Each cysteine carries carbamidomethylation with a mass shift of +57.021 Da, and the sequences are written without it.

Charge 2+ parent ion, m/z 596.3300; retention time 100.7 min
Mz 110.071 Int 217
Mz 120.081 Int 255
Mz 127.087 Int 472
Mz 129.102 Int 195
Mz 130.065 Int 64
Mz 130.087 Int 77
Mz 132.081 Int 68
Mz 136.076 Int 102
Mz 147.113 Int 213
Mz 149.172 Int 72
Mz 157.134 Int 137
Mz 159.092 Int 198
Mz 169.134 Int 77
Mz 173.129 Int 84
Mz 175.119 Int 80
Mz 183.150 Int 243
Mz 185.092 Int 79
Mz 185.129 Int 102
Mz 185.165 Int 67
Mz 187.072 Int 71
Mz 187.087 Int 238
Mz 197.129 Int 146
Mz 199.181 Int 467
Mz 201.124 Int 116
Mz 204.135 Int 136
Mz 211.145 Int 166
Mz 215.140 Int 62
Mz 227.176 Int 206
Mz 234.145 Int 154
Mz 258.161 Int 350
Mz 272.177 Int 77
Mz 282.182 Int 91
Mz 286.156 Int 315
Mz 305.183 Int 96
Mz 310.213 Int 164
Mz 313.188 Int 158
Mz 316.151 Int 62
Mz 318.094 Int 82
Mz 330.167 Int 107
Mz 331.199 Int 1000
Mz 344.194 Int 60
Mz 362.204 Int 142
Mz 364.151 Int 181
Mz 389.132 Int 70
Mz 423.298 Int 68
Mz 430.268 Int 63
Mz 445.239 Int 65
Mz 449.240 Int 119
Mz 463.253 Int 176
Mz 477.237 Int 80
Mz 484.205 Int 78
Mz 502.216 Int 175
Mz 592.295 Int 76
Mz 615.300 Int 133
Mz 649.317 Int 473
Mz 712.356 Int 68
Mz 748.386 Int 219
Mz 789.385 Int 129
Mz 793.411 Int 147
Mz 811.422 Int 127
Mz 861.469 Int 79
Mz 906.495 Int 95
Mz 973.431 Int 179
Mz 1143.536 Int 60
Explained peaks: [(147.113, "y1 +K"), (234.145, "y2 +S"), (331.199, "y3 +P"), (430.268, "y4 +V"), (793.411, "y7 +TDF"), (906.495, "y8 +L"), (286.156, "b2 +VW"), (129.102, "y1-H2O"), (130.087, "y1-NH3"), (313.188, "y3-H2O"), (445.239, "y8-NH3++"), (258.161, "a2"), (330.167, "int(LTD)"), (364.151, "int(TDF)"), (477.237, "int(LTDF)"), (120.081, "immonium F"), (159.092, "immonium W")]
Top hit: VWLTDFVPSK (0.90)
Chemical formula: C58H86N12O15
Calculated mass: 1190.6336 Da
Share of listed intensity explained: 36%
Cleavages seen: 6 of 9
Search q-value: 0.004
Protein match: Probable RNA 2'-phosphotransferase (kptA, Q8R5N7)
Position in protein: 166-175
Organism: Fusobacterium nucleatum
Precursor neutral mass: 1190.645 Da
Residues the ladder does not order: V1-W2, T4-F6

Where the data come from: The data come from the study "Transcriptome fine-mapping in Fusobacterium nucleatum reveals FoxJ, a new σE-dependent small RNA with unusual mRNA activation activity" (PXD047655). The sample comes from Fusobacterium nucleatum subsp. nucleatum ATCC 23726. The sample: strain: ATCC 23726; material: cells; genome: NZ_CP028109.1. Protease: trypsin. Recorded with HCD fragmentation (instrument: Orbitrap Fusion).